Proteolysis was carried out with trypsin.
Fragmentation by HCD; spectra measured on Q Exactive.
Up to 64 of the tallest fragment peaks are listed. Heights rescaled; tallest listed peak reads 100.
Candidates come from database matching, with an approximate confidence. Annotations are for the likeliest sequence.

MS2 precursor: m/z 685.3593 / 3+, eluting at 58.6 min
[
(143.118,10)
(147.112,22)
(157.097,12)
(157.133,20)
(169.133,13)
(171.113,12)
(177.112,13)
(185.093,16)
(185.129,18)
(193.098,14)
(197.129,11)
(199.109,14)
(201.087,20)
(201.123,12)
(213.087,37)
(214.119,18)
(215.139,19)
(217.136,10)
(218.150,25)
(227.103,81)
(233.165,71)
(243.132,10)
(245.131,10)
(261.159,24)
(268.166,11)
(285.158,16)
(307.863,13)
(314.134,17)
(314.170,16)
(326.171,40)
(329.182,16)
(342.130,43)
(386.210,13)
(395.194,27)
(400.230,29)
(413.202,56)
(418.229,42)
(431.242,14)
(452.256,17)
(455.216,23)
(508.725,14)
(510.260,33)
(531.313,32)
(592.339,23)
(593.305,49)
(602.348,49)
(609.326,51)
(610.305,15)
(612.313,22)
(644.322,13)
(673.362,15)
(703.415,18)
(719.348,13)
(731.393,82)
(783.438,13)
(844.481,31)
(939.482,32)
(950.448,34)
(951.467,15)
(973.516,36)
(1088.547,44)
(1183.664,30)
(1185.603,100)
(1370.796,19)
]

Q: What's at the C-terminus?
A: K, that is, lysine.

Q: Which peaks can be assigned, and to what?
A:
y1 +K: 147.112
y2 +A: 218.150
y4 +AE: 418.229
y5 +I: 531.313
y6 +A: 602.348
y7 +E: 731.393
y8 +I: 844.481
y9 +E: 973.516
y10 +D: 1088.547
y11 +P: 1185.603
y11^2+: 593.305
b2 +FI: 261.159
b6: 673.362
y2-17: 201.123
y3-18: 329.182
a2: 233.165
IEA internal: 314.170
PEV internal: 326.171
PDE internal: 342.130
PEVS internal: 413.202
PDEI internal: 455.216
PEVSPV internal: 609.326

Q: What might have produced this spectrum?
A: {"FIPEVSPVPDEIEAIAEAK": 0.90}

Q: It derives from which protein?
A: Uncharacterized protein (ANACAC_00403, B0MA30, Anaerostipes caccae), residues 28 to 46.

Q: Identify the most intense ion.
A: At m/z 1185.603 the ion is y11, which denotes the last 11 residues (PDEIEAIAEAK), charge 1+.

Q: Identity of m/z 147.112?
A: The signal at m/z 147.112 is annotated y1: the last residue (K), charge 1+.